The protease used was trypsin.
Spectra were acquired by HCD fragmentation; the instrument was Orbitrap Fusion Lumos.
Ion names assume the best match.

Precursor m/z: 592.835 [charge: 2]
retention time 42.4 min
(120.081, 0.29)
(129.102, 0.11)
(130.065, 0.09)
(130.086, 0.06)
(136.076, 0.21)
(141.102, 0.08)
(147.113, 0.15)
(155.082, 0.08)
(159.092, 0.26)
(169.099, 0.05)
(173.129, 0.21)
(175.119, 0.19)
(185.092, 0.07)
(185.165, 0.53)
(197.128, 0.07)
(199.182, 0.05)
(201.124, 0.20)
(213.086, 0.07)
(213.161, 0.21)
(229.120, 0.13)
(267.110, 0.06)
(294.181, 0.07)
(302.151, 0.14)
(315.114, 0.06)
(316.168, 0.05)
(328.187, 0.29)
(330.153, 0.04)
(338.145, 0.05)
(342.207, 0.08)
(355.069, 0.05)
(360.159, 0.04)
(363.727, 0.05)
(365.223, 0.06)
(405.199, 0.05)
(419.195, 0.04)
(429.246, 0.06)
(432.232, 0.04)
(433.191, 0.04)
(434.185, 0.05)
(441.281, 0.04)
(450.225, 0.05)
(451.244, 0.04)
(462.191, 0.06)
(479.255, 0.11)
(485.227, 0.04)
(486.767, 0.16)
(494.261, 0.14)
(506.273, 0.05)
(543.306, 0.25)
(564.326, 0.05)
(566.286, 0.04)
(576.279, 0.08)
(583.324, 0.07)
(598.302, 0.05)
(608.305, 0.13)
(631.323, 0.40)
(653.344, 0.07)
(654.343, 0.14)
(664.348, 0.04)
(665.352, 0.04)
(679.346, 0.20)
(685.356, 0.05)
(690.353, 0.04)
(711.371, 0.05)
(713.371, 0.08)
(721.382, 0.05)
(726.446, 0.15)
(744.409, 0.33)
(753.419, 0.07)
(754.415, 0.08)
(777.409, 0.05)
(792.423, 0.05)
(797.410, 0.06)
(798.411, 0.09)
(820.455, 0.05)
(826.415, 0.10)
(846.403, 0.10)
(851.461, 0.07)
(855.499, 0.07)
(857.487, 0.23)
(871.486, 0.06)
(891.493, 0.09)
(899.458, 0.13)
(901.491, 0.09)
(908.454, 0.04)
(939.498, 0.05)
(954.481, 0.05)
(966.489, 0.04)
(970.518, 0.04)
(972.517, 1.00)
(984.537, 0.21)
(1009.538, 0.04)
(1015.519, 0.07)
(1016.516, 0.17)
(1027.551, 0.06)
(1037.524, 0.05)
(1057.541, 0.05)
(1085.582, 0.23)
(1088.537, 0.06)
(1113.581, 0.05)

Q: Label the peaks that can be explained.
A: y1 (147.113), y2 (294.181), y3 (365.223), y4 (494.261), y5 (631.323), y5 2+ (316.168), y6 (744.409), y7 (857.487), y7 2+ (429.246), y8 (972.517), y8 2+ (486.767), y9 (1085.582), y9 2+ (543.306), b2 (213.161), b3 (328.187), b7 (820.455), b8 (891.493), y1-H2O (129.102), y1-NH3 (130.086), a2 (185.165), int. LD-CO (201.124), int. LD (229.120), int. HE (267.110), int. HEA (338.145), imm(F) (120.081)

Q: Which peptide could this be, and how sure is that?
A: VLDLLHEAFK
Conf.: 99%

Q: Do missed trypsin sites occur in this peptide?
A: No missed sites.

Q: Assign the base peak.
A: The signal at m/z 972.517 corresponds to y8, namely the last 8 residues (DLLHEAFK), charge 1+.